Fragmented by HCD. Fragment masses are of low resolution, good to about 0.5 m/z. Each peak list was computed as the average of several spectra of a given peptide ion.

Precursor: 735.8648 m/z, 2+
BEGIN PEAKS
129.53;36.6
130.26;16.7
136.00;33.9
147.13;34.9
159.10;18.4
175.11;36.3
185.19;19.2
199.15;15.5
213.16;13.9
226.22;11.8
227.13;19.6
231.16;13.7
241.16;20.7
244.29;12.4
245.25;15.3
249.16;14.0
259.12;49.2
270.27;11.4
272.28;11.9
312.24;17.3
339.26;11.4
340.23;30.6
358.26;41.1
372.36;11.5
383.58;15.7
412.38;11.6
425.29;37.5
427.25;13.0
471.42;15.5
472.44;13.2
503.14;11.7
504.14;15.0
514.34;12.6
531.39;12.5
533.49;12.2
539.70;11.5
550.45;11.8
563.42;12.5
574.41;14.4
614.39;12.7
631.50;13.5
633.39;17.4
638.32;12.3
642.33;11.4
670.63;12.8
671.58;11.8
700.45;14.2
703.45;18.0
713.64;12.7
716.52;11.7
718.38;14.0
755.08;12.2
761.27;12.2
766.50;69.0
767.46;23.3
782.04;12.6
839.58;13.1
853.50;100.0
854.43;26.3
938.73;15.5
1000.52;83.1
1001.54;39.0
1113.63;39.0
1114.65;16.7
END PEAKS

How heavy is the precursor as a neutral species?
With 1.00728 as the proton mass, (m/z − 1.00728) × 2 = 1469.715 Da.

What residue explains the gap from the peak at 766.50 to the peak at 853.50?
The gap comes to 87.00. The residue that fits is serine (S), residue mass 87.03.

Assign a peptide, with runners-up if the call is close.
{"EEVLFSPEDLHR": "very high, 99%"}

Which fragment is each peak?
{"175.11": "y1", "231.16": "a2", "241.16": "b2-H2O", "259.12": "b2", "312.24": "y2", "340.23": "b3-H2O", "358.26": "b3", "425.29": "y3", "427.25": "y7++", "471.42": "b4", "766.50": "y6", "767.46": "y6 isotope", "853.50": "y7", "854.43": "y7 isotope", "1000.52": "y8", "1001.54": "y8 isotope", "1113.63": "y9", "1114.65": "y9 isotope"}

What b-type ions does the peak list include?
b2, b3 and b4.

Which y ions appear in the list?
y1, y2, y3, y6, y7, y8 and y9.

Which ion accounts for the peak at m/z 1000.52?
Identity of m/z 1000.52: y8 - the last 8 residues (FSPEDLHR), charge 1+.

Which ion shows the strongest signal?
That's y7 at m/z 853.50, in other words the last 7 residues (SPEDLHR), charge 1+.